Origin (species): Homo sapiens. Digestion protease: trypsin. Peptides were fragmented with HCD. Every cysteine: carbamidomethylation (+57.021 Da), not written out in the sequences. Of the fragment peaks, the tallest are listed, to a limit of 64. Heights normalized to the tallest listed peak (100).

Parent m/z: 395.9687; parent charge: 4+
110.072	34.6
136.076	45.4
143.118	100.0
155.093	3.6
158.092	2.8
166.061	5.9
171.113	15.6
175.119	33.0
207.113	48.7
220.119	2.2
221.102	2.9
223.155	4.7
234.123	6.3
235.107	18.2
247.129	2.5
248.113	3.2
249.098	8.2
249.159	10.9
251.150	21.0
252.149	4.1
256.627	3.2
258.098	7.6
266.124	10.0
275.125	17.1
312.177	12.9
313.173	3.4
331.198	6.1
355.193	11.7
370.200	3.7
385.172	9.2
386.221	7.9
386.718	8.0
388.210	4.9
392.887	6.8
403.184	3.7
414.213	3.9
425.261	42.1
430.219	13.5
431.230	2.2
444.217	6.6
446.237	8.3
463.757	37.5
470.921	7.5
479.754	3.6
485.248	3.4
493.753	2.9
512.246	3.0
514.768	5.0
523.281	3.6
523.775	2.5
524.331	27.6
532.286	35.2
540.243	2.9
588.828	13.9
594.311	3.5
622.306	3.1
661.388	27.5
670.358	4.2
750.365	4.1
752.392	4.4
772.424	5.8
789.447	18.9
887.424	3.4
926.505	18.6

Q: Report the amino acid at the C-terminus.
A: Arginine, written R.

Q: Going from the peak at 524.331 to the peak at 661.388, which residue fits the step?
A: That is a gap of 137.057, so it matches histidine (H) (residue mass 137.059).

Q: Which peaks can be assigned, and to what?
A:
imm H: 110.072
imm Y: 136.076
a2: 143.118
y1-NH3: 158.092
b2: 171.113
y1: 175.119
internal AY-CO: 207.113
internal IH-CO: 223.155
internal AY: 235.107
internal HH-CO: 247.129
internal IH: 251.150
internal HQ: 266.124
internal HH: 275.125
y2: 312.177
y5(2+): 331.198
y8(3+): 355.193
y6-NH3(2+): 386.718
internal IHH: 388.210
y9(3+): 392.887
internal HHQ: 403.184
internal YIH: 414.213
y3: 425.261
y7(2+): 463.757
y11(3+): 470.921
internal AYIH: 485.248
y8-NH3(2+): 523.775
y4: 524.331
y8(2+): 532.286
internal HHQH: 540.243
y9(2+): 588.828
y5: 661.388
y10(2+): 670.358
y6-NH3: 772.424
y6: 789.447
y7: 926.505

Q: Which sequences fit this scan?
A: GLAYIHHQHVLHR
Confidence in the match: 0.99

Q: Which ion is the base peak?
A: m/z 143.118 = a2; the first 2 residues (GL), charge 1+, minus CO.

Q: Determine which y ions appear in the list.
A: y1, y2, y3, y4, y5, y6, y7, y8, y9, y10 and y11.

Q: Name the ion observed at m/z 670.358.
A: At m/z 670.358 the ion is y10(2+), which denotes the last 10 residues (YIHHQHVLHR), charge 2+.

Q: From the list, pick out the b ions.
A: b2.